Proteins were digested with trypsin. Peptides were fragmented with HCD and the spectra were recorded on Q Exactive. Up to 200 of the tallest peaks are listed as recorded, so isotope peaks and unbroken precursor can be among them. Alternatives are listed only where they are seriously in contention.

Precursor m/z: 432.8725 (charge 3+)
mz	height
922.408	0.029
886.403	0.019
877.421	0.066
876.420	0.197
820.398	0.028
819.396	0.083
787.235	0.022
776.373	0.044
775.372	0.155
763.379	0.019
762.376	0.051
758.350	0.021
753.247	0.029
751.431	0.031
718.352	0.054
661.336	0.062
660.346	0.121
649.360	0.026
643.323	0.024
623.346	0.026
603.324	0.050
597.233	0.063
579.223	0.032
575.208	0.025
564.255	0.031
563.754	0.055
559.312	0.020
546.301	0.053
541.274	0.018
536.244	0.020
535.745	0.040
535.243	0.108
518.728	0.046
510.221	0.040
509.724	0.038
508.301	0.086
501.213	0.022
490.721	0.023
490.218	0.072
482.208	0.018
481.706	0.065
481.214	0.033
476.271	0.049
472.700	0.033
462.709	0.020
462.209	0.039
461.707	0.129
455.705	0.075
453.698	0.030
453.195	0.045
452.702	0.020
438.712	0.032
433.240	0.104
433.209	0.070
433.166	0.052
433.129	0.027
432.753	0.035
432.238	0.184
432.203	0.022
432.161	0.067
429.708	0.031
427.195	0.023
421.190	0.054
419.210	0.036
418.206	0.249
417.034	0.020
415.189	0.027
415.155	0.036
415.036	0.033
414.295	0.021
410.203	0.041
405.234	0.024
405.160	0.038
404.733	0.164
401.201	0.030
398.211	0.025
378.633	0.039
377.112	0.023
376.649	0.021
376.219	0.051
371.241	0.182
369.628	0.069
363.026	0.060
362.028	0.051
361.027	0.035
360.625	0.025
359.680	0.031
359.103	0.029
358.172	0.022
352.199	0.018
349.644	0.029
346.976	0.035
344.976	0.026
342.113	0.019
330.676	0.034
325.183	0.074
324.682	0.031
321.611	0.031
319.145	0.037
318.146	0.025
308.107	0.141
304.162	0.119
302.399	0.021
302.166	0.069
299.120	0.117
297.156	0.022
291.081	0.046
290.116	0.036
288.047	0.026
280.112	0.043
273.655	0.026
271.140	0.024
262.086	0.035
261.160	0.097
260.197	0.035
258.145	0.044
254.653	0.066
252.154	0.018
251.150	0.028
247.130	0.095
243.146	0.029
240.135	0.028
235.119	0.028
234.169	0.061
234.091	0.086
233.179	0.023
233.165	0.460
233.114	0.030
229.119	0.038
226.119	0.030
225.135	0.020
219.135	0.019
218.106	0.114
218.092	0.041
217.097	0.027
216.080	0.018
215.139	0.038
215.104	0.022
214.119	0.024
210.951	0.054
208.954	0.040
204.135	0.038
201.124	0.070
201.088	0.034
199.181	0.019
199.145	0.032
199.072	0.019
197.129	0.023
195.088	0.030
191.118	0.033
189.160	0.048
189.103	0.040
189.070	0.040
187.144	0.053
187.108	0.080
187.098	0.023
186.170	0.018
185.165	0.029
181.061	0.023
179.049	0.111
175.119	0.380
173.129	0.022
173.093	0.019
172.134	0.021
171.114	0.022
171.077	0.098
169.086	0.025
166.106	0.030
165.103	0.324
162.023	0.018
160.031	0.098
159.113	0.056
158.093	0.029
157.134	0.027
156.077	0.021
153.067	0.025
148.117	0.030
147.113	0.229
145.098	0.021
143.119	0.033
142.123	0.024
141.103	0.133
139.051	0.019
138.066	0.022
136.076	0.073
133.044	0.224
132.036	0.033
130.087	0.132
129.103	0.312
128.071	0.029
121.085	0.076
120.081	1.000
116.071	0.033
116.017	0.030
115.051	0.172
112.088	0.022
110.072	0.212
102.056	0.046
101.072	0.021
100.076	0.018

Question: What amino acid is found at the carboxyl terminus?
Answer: It is arginine (R).

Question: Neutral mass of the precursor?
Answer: 1295.596 Da = 3 × (m/z − 1.00728).

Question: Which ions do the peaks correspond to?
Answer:
175.12  y1 +R
304.16  y2 +E
418.21  y3 +N
660.35  y4 +K(gg)
330.68  y4 2+
775.37  y5 +D
876.42  y6 +T
438.71  y6 2+
518.73  y7 2+ +C(cam)
261.16  b2 +LF
421.19  b3 +C(cam)
158.09  y1-NH3
643.32  y4-NH3
758.35  y5-NH3
429.71  y6-H2O 2+
509.72  y7-H2O 2+
510.22  y7-NH3 2+
243.15  b2-H2O
233.17  a2
427.20  precursor-NH3 3+
359.10  internal C(cam)TD-H2O
377.11  internal C(cam)TD
102.06  imm(E)
112.09  imm(R-NH3)
120.08  imm(F)
133.04  imm(C(cam))
121.09  imm(F) isotope
234.17  a2 isotope
419.21  y3 isotope
776.37  y5 isotope
877.42  y6 isotope

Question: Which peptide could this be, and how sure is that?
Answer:
  LFC(cam)TDK(gg)NER - 0.99

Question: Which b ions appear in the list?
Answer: b2 and b3.

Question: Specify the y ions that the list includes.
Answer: y1, y2, y3, y4, y5, y6 and y7.

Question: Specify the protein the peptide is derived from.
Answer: Protein argonaute-2 (AGO2, Q9UKV8), residues 715 to 723.

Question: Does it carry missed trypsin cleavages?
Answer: No, none.